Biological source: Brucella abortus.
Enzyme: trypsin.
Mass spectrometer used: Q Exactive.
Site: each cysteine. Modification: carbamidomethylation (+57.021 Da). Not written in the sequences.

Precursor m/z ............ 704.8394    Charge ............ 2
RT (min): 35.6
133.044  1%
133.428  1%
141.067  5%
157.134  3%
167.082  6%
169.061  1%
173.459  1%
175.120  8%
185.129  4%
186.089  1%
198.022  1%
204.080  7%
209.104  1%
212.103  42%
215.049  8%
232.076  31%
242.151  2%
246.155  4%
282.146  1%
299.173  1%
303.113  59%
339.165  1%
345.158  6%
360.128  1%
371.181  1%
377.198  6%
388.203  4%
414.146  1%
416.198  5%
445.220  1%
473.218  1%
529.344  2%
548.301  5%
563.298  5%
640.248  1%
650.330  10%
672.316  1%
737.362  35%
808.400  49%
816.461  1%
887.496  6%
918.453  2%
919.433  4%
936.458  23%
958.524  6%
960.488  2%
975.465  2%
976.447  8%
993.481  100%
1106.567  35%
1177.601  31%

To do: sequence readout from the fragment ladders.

Charge 2+ and m/z 704.8394 put the neutral mass of the precursor at 1407.664 Da.

y ions: C-terminus first, starting mass water plus a proton (19.018):
y1 175.120: +156.102 = R
y2 246.155: +71.035 = A
y3 377.198: +131.043 = M
y5 563.298: +186.100 = maybe S + V; order not shown
y6 650.330: +87.032 = S
y7 737.362: +87.032 = S
y8 808.400: +71.038 = A
y9 936.458: +128.058 = Q
y10 993.481: +57.023 = G
y11 1106.567: +113.086 = L/I
y12 1177.601: +71.034 = A
From: last y ion; to: whole peptide (MH+); difference: 231.07 = maybe A + C(+57.02); order not shown

Reading the b ions from the N-terminus, with a proton (1.007) as the start:
b2 232.076: +231.069 = maybe A + C(+57.02); order not shown
b3 303.113: +71.037 = A
b4 416.198: +113.085 = L/I
b5 473.218: +57.020 = G
b7 672.316: +199.098 = maybe A + Q; order not shown

These steps get as far as [231.069 Da]ALGQASS[186.100 Da]MAR, leaving the gaps open. Mass does not tell L from I, so L stands for either.

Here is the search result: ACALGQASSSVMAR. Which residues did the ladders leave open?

AC(cam) weighs 231.068, for the gap of 231.069.
SV weighs 186.100, for the gap of 186.100.
Calculated mass 1407.660 Da; observed 1407.664 Da.

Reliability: confident, 99%
What each peak is:
  133.044 imm. C(cam)
  157.134 int AL-CO
  175.120 y1
  185.129 int AL
  186.089 int GQ
  204.080 a2
  232.076 b2
  242.151 int ALG
  246.155 y2
  299.173 int LGQ
  303.113 b3
  345.158 int CAL
  377.198 y3
  388.203 a4
  416.198 b4
  473.218 b5
  563.298 y5
  650.330 y6
  672.316 b7
  737.362 y7
  808.400 y8
  918.453 y9-H2O
  919.433 y9-NH3
  936.458 y9
  975.465 y10-H2O
  976.447 y10-NH3
  993.481 y10
  1106.567 y11
  1177.601 y12